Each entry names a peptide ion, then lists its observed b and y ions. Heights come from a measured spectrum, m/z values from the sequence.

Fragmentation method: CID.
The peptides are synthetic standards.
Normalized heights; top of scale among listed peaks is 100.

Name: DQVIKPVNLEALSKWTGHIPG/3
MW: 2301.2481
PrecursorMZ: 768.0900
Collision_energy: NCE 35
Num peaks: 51
244.093 2 b2
286.176 1 y3
291.156 1 y6 2+
341.200 1 b6 2+
343.161 3 b3
384.195 1 y7 2+
423.235 1 y4
447.756 1 b8 2+
448.243 1 y8 2+
456.245 2 b4
480.257 1 y5
504.298 1 b9 2+
548.301 1 y10 2+
568.819 1 b10 2+
581.304 1 y6
583.819 1 y11 2+
584.340 1 b5
604.338 3 b11 2+
648.341 1 y12 2+
660.880 2 b12 2+
681.393 1 b6
704.883 4 y13 2+
761.904 1 y14 2+
768.443 1 b14 2+
780.461 1 b7
811.438 1 y15 2+
859.965 3 y16 2+
861.483 1 b15 2+
894.504 2 b8
895.478 3 y8
912.007 1 b16 2+
924.012 2 y17 2+
940.517 2 b17 2+
980.554 3 y18 2+
982.510 1 y9
1009.047 22 b18 2+
1030.089 1 y19 2+
1065.589 100 b19 2+
1094.118 1 y20 2+
1095.595 1 y10
1136.631 1 b10
1166.632 1 y11
1207.668 1 b11
1295.674 1 y12
1320.752 1 b12
1407.784 1 b13
1408.758 1 y13
1535.879 1 b14
1718.922 1 y16
1823.006 1 b16
1880.028 1 b17

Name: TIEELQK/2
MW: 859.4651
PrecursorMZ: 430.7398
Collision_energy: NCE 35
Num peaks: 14
147.113 1 y1
215.139 25 b2
259.153 1 y4 2+
275.171 1 y2
323.674 1 y5 2+
344.182 1 b3
380.216 1 y6 2+
388.255 1 y3
473.224 1 b4
517.298 4 y4
586.308 1 b5
646.341 100 y5
714.367 2 b6
759.425 1 y6

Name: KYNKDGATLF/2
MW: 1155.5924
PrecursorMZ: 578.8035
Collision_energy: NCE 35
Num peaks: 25
166.086 2 y1
279.170 20 y2
292.166 10 b2
325.169 7 b5 2+
353.680 1 b6 2+
376.203 1 y7 2+
380.218 4 y3
389.198 16 b7 2+
406.208 11 b3
433.224 1 y8 2+
439.722 15 b8 2+
451.255 6 y4
496.264 100 b9 2+
508.277 3 y5
514.756 1 y9 2+
534.303 23 b4
623.304 2 y6
649.330 20 b5
706.352 4 b6
751.398 11 y7
777.389 35 b7
865.441 37 y8
878.437 38 b8
991.521 14 b9
1028.505 81 y9

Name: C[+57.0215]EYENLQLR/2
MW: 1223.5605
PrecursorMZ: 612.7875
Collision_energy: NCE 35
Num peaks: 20
175.119 3 y1
265.176 1 y4 2+
288.203 19 y2
290.081 32 b2
322.198 1 y5 2+
386.719 1 y6 2+
416.262 39 y3
453.144 26 b3
468.251 4 y7 2+
529.346 16 y4
532.772 1 y8 2+
582.186 18 b4
643.389 39 y5
696.229 6 b5
772.431 48 y6
809.313 11 b6
935.495 100 y7
937.372 8 b7
1050.456 7 b8
1064.537 3 y8

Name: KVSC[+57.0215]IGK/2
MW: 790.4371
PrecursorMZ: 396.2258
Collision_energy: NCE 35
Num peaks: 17
147.113 8 y1
204.134 7 y2
228.171 4 b2
238.120 1 b4 2+
239.128 1 y4 2+
282.644 1 y5 2+
294.662 6 b5 2+
315.203 1 b3
317.218 3 y3
323.173 4 b6 2+
332.178 3 y6 2+
475.233 9 b4
477.249 4 y4
564.281 87 y5
588.317 10 b5
645.339 20 b6
663.349 100 y6

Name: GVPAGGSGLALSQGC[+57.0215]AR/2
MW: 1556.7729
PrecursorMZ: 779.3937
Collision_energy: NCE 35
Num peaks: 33
246.156 1 y2
254.150 1 b3
325.187 1 b4
382.208 1 b5
406.187 1 y3
439.230 1 b6
463.208 4 y4
488.256 1 y9 2+
526.262 1 b7
560.282 1 y11 2+
583.283 1 b8
591.267 3 y5
617.304 1 y13 2+
652.822 1 y14 2+
678.299 12 y6
696.367 3 b9
701.349 100 y15 2+
767.405 3 b10
791.383 6 y7
862.420 9 y8
880.489 6 b11
967.521 2 b12
975.504 1 y9
1032.526 3 y10
1095.579 3 b13
1119.557 1 y11
1152.601 1 b14
1176.579 2 y12
1233.600 3 y13
1304.638 1 y14
1312.631 1 b15
1383.669 1 b16
1401.690 1 y15

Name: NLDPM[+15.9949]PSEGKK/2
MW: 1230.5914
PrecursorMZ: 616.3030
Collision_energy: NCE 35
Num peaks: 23
228.134 26 b2
275.208 1 y2
332.229 3 y3
343.161 20 b3
396.700 1 y7 2+
440.214 1 b4
445.226 66 y8 2+
461.272 1 y4
502.740 19 y9 2+
543.250 1 b10 2+
548.304 1 y5
559.282 5 y10 2+
587.249 5 b5
645.357 17 y6
684.302 1 b6
771.334 1 b7
792.392 1 y7
889.445 100 y8
900.377 4 b8
957.398 1 b9
1004.472 19 y9
1085.493 3 b10
1117.556 1 y10